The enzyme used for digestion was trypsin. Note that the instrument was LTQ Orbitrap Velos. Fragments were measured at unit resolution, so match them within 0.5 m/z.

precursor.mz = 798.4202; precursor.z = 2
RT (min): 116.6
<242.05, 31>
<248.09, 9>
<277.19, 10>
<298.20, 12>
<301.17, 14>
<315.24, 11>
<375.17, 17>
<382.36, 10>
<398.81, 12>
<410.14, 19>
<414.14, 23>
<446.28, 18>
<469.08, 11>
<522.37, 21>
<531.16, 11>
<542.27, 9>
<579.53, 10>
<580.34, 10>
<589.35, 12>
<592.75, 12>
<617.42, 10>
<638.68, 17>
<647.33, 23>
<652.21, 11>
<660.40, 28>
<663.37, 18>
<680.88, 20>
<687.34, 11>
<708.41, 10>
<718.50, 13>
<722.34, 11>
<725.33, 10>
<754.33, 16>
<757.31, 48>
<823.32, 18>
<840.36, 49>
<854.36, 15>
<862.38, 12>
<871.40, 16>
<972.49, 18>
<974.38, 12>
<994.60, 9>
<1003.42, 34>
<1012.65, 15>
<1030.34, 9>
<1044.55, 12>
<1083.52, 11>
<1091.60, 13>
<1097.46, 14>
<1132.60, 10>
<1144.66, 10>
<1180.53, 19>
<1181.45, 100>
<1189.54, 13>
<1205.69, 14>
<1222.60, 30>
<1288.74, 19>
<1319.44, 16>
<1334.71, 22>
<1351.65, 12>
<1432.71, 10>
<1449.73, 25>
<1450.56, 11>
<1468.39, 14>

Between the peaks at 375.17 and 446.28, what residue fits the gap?
Measured gap 71.11 versus residue mass 71.04: a match to alanine (A).

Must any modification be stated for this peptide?
Negative.

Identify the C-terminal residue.
Residue: lysine (K).

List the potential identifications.
RGQAQALDYFAIDK
How sure: 99%

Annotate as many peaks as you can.
375.17 [y3+]; 446.28 [y4+]; 871.40 [y7+]; 840.36 [b8+]; 1003.42 [b9+]; 1334.71 [b12+]; 1449.73 [b13+]; 854.36 [y7-NH3+]; 708.41 [b7-NH3+]; 823.32 [b8-NH3+]; 1132.60 [b10-H2O+]; 1432.71 [b13-NH3+]; 725.33 [b7+ or b13++]; 1450.56 [b13+ isotope]

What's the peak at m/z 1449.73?
m/z: 1449.73 | Ion: b13+ | Description: the first 13 residues (RGQAQALDYFAID), charge 1+

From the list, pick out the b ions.
b8, b9, b12 and b13.

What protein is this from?
Elongation factor Tu GTP binding domain family protein (CGC20_39375, A0A3S7WV40), residues 50 to 63.